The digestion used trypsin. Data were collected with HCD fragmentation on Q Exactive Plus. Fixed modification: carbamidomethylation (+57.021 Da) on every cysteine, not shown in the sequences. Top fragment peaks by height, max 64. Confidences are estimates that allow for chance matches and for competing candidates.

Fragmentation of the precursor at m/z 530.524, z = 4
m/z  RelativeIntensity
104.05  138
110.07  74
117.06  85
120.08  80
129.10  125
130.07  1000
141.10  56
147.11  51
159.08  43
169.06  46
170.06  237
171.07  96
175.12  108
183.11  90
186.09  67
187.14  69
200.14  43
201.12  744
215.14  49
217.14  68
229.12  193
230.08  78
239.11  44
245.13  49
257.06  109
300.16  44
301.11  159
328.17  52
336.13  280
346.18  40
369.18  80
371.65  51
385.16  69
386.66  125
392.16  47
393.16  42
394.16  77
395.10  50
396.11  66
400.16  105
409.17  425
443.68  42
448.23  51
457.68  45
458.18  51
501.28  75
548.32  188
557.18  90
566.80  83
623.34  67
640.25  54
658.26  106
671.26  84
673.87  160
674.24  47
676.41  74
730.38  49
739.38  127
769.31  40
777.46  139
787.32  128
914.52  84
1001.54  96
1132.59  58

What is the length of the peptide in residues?
Residues: 18.

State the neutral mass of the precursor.
Neutral mass = 4 × (m/z − 1.00728) = 2118.067 Da.

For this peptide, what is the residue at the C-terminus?
R (arginine).

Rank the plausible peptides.
DLANDIMTLMSHTKPYIR
Match confidence: 99%

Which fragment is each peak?
104.05 imm. M, 110.07 imm. H, 175.12 y1, 201.12 a2, 229.12 b2, 300.16 b3, 301.11 AND internal, 328.17 IMT-H2O internal, 346.18 IMT internal, 501.28 y8^2, 548.32 y4, 566.80 y9^2, 623.34 y10^2, 673.87 y11^2, 676.41 y5, 730.38 y12-H2O^2, 739.38 y12^2, 777.46 y6, 914.52 y7, 1001.54 y8, 1132.59 y9

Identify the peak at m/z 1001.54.
The ion observed at m/z 1001.54 is y8. It represents the last 8 residues (SHTKPYIR), charge 1+.

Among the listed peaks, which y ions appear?
y1, y4, y5, y6, y7, y8, y9, y10, y11 and y12.